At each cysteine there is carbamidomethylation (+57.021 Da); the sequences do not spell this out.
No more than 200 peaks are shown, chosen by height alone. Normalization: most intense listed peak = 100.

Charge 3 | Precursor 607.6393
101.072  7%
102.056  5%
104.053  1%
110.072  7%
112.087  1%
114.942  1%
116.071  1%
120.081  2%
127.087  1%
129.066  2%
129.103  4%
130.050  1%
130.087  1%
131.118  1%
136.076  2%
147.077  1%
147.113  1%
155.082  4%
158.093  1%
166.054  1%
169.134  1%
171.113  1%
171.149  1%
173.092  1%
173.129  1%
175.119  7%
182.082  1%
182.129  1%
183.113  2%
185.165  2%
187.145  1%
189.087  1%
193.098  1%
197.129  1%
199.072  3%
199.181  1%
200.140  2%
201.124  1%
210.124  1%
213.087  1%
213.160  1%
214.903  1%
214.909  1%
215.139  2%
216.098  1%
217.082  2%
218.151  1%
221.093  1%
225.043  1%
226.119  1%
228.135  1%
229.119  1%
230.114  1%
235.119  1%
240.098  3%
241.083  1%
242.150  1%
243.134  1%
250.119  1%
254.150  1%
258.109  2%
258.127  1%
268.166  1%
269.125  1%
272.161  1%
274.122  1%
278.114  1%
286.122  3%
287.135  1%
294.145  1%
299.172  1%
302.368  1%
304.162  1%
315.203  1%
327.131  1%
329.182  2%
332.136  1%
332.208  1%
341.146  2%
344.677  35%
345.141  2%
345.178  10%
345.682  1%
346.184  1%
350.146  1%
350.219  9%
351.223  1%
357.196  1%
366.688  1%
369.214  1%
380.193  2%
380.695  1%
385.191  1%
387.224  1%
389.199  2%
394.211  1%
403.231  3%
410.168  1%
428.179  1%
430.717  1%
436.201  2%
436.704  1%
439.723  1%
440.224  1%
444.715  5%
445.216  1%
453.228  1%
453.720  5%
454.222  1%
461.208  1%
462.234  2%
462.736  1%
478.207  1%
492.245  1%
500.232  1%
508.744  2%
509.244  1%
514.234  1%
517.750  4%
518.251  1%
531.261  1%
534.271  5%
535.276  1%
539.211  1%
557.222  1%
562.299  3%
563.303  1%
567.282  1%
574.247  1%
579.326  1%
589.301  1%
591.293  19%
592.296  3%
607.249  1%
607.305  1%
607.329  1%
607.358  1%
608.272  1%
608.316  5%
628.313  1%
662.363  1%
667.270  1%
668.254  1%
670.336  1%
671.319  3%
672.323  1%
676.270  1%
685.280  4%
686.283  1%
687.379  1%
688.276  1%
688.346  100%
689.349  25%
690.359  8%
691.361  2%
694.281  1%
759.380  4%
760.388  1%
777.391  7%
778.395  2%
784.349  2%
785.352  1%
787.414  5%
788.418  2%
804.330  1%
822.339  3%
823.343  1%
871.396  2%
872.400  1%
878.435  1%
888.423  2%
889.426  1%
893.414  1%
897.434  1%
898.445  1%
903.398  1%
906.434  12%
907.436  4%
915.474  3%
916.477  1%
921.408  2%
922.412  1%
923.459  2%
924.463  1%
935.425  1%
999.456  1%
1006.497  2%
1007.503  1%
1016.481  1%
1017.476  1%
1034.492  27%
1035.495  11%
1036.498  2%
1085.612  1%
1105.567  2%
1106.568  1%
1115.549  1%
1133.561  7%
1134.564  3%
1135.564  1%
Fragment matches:
175.119	y1 +R
304.162	y2 +E
403.231	y3 +V
534.271	y4 +M
591.293	y5 +G
688.346	y6 +P
344.677	y6^2
787.414	y7 +V
394.211	y7^2
915.474	y8 +Q
213.160	b2 +LV
350.219	b3 +H
562.299	b5 +PD
777.391	b7 +QS
389.199	b7^2
906.434	b8 +E
453.720	b8^2
1034.492	b9 +Q
517.750	b9^2
1133.561	b10 +V
567.282	b10^2
759.380	b14^2
158.093	y1-NH3
287.135	y2-NH3
670.336	y6-H2O
671.319	y6-NH3
898.445	y8-NH3
332.208	b3-H2O
380.193	b7-H2O^2
888.423	b8-H2O
444.715	b8-H2O^2
1016.481	b9-H2O
508.744	b9-H2O^2
1115.549	b10-H2O
185.165	a2
878.435	a8
1006.497	a9
1105.567	a10
127.087	int. PG-CO
155.082	int. PG
169.134	int. VP-CO
189.087	int. SE-CO
197.129	int. VP
199.072	int. SE-H2O
200.140	int. QV-CO
201.124	int. VE-CO
213.087	int. PD
216.098	int. QS
217.082	int. SE
228.135	int. QV
229.119	int. VE
230.114	int. EQ-CO
235.119	int. HP
240.098	int. EQ-H2O
254.150	int. VPG
258.109	int. EQ
286.122	int. PGM
327.131	int. QSE-H2O
341.146	int. PDQ
345.141	int. QSE
350.146	int. HPD
385.191	int. VPGM
428.179	int. PDQS
478.207	int. HPDQ
514.234	int. PGMVE
557.222	int. PDQSE
685.280	int. PDQSEQ
101.072	immonium Q
102.056	immonium E
104.053	immonium M
110.072	immonium H
112.087	immonium R-NH3
345.178	y6^2 iso1
345.682	y6^2 iso2
346.184	y6^2 iso3
351.223	b3 iso1
380.695	b7-H2O^2 iso1
445.216	b8-H2O^2 iso1
454.222	b8^2 iso1
509.244	b9-H2O^2 iso1
518.251	b9^2 iso1
535.276	y4 iso1
563.303	b5 iso1
592.296	y5 iso1
672.323	y6-NH3 iso1
686.283	int. PDQSEQ iso1
689.349	y6 iso1
690.359	y6 iso2
691.361	y6 iso3
778.395	b7 iso1
788.418	y7 iso1
889.426	b8-H2O iso1
907.436	b8 iso1
916.477	y8 iso1
1007.503	a9 iso1
1017.476	b9-H2O iso1
1035.495	b9 iso1
1036.498	b9 iso2
1106.568	a10 iso1
1134.564	b10 iso1
1135.564	b10 iso2
Proposed peptides:
* LVHPDQSEQVPGMVER	99%
Mods: none
Calculated mass: 1819.8887 Da
Error: +4.1 ppm
Matched intensity: 82%
Cleavages seen: 12 of 15
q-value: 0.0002
Protein: Small ribosomal subunit protein bS6 (rpsF, Q5ZV48)
Neutral mass: 1819.896 Da
Specificity: one end was not made by the enzyme
Residues the ladder does not order: L1-V2, P4-D5, Q6-S7

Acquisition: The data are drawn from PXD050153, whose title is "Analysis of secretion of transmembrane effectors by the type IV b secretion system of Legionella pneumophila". This sample is of Legionella pneumophila origin. Proteolysis was carried out with trypsin. Instrument = Q Exactive; fragmentation = HCD.